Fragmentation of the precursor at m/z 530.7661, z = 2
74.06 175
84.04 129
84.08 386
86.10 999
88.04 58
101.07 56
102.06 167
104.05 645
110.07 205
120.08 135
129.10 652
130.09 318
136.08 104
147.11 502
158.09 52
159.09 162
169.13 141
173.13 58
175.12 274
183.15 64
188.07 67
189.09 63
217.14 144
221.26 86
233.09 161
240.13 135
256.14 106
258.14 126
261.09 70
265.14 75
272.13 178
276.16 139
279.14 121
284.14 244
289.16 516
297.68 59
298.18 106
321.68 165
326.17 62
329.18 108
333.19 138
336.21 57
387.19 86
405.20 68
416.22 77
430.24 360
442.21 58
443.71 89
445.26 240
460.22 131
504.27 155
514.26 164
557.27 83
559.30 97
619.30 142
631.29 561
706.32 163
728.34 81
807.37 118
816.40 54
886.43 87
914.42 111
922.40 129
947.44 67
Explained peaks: 147.11 = y1 | 333.19 = y2 | 430.24 = y3 | 816.40 = y6 | 947.44 = y7 | 631.29 = b5 | 728.34 = b6 | 914.42 = b7 | 129.10 = y1-H2O | 130.09 = y1-NH3 | 217.14 = a2 | 886.43 = a7 | 84.08 = immonium K-NH3 | 86.10 = immonium L/I | 88.04 = immonium D | 104.05 = immonium M | 159.09 = immonium W
Putative peptide: LMDRDPWK (99%)
Calculated mass: 1059.5172 Da | Error: +0.5 ppm | Protein's organism: Homo sapiens | Order not fixed by the main ion series: D3-D5

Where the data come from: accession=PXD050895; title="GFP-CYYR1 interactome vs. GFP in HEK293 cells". Derived from Homo sapiens. Sample details: strain: HEK293; material: cell lysate; extract: GFP-Trap affinity pull-down. Digestion was done with trypsin. MS instrument: Q Exactive HF-X | fragmentation: HCD.